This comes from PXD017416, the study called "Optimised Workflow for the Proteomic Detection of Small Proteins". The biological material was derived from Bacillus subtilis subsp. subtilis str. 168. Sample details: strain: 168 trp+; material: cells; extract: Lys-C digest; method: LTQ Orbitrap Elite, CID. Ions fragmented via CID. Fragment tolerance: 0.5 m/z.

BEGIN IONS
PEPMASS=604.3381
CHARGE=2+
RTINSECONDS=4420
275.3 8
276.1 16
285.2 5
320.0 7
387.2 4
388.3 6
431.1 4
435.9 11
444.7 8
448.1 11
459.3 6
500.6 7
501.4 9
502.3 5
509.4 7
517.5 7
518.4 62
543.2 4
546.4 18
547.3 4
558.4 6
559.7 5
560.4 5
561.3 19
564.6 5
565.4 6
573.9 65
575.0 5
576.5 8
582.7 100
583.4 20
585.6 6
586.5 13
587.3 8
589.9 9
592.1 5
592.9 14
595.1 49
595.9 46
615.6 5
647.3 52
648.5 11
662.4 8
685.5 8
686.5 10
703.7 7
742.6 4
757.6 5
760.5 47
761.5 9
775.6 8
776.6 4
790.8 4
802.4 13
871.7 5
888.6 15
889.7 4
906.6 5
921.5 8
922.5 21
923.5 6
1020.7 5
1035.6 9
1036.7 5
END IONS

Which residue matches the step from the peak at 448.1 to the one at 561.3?
The step is 113.2; leucine or isoleucine (L/I) has residue mass 113.1 and matches it.

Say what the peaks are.
| m/z | ion |
|---|---|
| 275.3 | y2 |
| 388.3 | y3 |
| 459.3 | y4 |
| 546.4 | y5 |
| 647.3 | y6 |
| 760.5 | y7 |
| 888.6 | y8 |
| 1035.6 | y9 |
| 518.4 | y9^2 |
| 448.1 | b3 |
| 561.3 | b4 |
| 662.4 | b5 |
| 435.9 | y8-H2O^2 |
| 431.1 | b3-NH3 |
| 543.2 | b4-H2O |
| 802.4 | b7-H2O |
| 595.1 | precursor-H2O^2 |
| 547.3 | y5+i |
| 648.5 | y6+i |
| 761.5 | y7+i |
| 889.7 | y8+i |
| 1036.7 | y9+i |

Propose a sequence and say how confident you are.
(carb)-EFQLTSAIKK
Confidence in the match: probable, 85%
Lower-ranked matches: none in contention